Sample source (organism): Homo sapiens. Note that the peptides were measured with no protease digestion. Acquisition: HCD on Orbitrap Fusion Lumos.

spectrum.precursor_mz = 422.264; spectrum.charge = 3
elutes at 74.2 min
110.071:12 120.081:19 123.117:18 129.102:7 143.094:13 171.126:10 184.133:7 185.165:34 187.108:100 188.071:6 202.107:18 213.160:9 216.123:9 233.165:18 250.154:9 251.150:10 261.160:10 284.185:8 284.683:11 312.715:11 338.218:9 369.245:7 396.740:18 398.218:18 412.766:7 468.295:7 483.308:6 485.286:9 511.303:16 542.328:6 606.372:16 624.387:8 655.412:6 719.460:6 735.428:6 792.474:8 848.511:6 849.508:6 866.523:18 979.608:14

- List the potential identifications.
  VLFLHIKNLPA
Confidence: 99%

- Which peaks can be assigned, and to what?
  187.11	y2
542.33	y5
655.41	y6
792.47	y7
396.74	y7(2+)
213.16	b2
185.17	a2
233.17	internal LF-CO
251.15	internal LH
261.16	internal LF
398.22	internal FLH
511.30	internal LFLH
110.07	imm H
120.08	imm F

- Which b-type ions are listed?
  b2.

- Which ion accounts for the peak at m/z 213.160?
  m/z 213.160 corresponds to b2, i.e. the first 2 residues (VL), charge 1+.